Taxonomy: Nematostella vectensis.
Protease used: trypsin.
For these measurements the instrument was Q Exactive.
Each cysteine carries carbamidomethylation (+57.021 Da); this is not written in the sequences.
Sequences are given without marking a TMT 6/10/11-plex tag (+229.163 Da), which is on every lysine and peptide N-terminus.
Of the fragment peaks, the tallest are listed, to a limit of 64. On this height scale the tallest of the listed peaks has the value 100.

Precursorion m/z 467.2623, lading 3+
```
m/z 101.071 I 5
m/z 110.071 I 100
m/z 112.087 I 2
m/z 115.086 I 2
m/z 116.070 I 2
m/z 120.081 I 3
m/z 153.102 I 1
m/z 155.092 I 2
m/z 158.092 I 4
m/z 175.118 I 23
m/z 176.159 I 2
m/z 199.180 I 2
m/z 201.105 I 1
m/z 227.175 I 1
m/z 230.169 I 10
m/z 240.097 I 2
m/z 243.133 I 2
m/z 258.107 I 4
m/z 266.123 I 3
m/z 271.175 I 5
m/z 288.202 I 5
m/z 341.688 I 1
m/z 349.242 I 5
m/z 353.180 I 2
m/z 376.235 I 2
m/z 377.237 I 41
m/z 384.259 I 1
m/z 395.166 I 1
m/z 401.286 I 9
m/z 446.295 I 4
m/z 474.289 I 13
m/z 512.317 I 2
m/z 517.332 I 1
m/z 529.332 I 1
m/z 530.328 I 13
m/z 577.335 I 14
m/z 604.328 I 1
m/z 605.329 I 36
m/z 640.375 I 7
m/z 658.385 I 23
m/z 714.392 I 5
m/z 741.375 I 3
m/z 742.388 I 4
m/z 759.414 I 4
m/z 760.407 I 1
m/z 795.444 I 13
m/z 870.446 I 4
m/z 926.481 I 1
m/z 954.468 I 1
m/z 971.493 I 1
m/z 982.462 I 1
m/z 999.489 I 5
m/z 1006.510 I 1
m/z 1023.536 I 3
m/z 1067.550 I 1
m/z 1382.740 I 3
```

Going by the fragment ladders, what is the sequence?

The precursor at m/z 467.2623, charge 3+, has a neutral mass of 1398.765 Da.

y ions read from the C-terminal end; the starting point is water plus a proton (19.018):
y1 175.118: +156.100 = R
y2 288.202: +113.084 = L/I
y3 401.286: +113.084 = L/I
y4 530.328: +129.042 = E
y5 658.385: +128.057 = Q
y6 795.444: +137.059 = H
y7 926.481: +131.037 = M
y8 1023.536: +97.055 = P
Last y -> MH+ (whole peptide): 376.24 = F with the terminal +229.16

We read the b series from the N-terminus, starting from a proton (1.007):
b1 377.237: +376.230 = F with the terminal +229.16
b2 474.289: +97.052 = P
b3 605.329: +131.040 = M
b4 742.388: +137.059 = H
b5 870.446: +128.058 = Q
b6 999.489: +129.043 = E
What remains between the final b ion and the whole peptide (MH+, less water)? 382.27 = unidentified residues

Spectrum assigned to FPMHQELIR (calc. 1398.764 Da). Caveat: nothing in these steps tells L from I.

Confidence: confident, 99%
Peaks accounted for:
  101.071 Q immonium
  110.071 H immonium
  112.087 R-NH3 immonium
  120.081 F immonium
  158.092 y1-NH3
  175.118 y1
  199.180 internal LI-CO
  227.175 internal LI
  230.169 tag ion
  240.097 internal QE-H2O
  243.133 internal EL
  258.107 internal QE
  266.123 internal HQ
  271.175 y2-NH3
  288.202 y2
  349.242 a1
  377.237 b1
  384.259 y3-NH3
  395.166 internal HQE
  401.286 y3
  446.295 a2
  474.289 b2
  512.317 y4-H2O
  530.328 y4
  577.335 a3
  604.328 b8-H2O++
  605.329 b3
  640.375 y5-H2O
  658.385 y5
  714.392 a4
  742.388 b4
  795.444 y6
  870.446 b5
  926.481 y7
  971.493 a6
  982.462 b6-NH3
  999.489 b6
  1006.510 y8-NH3
  1023.536 y8